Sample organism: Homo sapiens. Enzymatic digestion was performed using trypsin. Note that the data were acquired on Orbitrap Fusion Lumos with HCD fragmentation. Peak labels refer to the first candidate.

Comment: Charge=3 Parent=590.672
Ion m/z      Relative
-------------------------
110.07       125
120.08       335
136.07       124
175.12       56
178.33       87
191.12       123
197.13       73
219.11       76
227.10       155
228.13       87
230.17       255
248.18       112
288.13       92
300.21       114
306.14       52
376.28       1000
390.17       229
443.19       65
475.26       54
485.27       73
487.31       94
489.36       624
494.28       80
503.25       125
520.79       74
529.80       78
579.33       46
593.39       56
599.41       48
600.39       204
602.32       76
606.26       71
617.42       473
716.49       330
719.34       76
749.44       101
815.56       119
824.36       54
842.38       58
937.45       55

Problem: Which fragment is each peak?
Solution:
  376.28 y1 +K(+229.16)
  489.36 y2 +I
  617.42 y3 +Q
  716.49 y4 +V
  815.56 y5 +V
  219.11 b2 +FA
  306.14 b3 +S
  842.38 b7
  599.41 y3-18
  600.39 y3-17
  288.13 b3-18
  824.36 b7-18
  937.45 b8-18
  191.12 a2
  227.10 internal-PE
  228.13 internal-VQ
  390.17 internal-PEY
  503.25 internal-PEYL
  602.32 internal-PEYLV
  120.08 imm(F)
  136.07 imm(Y)
  230.17 cleaved tag

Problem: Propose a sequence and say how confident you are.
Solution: FASFPEYLVVQIK(+229.16), 99%

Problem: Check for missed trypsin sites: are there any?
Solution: There are none.

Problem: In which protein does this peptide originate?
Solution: Ubiquitin carboxyl-terminal hydrolase 13 (USP13, Q92995), residues 574 to 586.

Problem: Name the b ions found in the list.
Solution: b2, b3 and b7.

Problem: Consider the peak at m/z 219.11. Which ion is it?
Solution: The ion b2 gives the peak at m/z 219.11; it corresponds to the first 2 residues (FA), charge 1+.